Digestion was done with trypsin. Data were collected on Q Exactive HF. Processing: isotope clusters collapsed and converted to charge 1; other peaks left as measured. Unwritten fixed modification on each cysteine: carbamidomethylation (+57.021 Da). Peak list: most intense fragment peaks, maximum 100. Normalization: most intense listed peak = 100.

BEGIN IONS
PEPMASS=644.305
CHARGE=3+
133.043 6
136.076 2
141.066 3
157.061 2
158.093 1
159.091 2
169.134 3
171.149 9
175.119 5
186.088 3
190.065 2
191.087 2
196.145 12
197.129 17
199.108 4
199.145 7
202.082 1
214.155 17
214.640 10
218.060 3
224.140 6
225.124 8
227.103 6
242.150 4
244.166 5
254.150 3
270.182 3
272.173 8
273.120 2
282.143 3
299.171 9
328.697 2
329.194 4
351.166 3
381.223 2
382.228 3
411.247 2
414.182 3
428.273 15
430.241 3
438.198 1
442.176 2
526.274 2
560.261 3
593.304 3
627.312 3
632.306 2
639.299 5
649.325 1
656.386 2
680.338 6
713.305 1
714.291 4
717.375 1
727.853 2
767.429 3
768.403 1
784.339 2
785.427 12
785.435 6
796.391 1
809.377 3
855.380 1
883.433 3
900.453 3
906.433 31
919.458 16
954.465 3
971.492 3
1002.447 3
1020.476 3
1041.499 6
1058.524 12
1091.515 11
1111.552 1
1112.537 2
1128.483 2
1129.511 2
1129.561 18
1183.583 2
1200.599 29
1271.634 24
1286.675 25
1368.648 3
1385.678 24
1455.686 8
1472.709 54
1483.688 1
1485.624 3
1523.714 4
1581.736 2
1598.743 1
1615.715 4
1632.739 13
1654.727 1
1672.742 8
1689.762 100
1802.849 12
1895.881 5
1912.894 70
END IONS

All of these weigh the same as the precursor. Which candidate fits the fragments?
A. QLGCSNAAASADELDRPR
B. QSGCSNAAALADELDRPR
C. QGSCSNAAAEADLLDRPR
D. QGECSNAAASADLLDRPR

It's A: QLGCSNAAASADELDRPR. Ion matches (b and y): 20 for A, 11 for B, 9 for C and 8 for D.

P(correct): 99%
Fragment assignments:
175.12  y(1)
272.17  y(2)
428.27  y(3)
214.64  y(3) 2+
656.39  y(5)
328.70  y(5) 2+
785.43  y(6)
900.45  y(7)
971.49  y(8)
1058.52  y(9)
1129.56  y(10)
1200.60  y(11)
1271.63  y(12)
1385.68  y(13)
1472.71  y(14)
1632.74  y(15)
1689.76  y(16)
1802.85  y(17)
242.15  b(2)
299.17  b(3)
158.09  y(1)-NH3
411.25  y(3)-NH3
526.27  y(4)-NH3
768.40  y(6)-NH3
883.43  y(7)-NH3
954.47  y(8)-NH3
1041.50  y(9)-NH3
1111.55  y(10)-H2O
1112.54  y(10)-NH3
627.31  y(12)-H2O 2+
1368.65  y(13)-NH3
1455.69  y(14)-NH3
727.85  y(14)-H2O 2+
1615.72  y(15)-NH3
1672.74  y(16)-NH3
224.14  b(2)-H2O
225.12  b(2)-NH3
282.14  b(3)-NH3
442.18  b(4)-NH3
713.31  b(7)-H2O
714.29  b(7)-NH3
784.34  b(8)-H2O
855.38  b(9)-H2O
1128.48  b(12)-H2O
1485.62  b(15)-H2O
214.16  a(2)
186.09  int NA
190.07  int GC-CO
202.08  int SN
218.06  int GC
273.12  int SNA
133.04  immonium C(cam)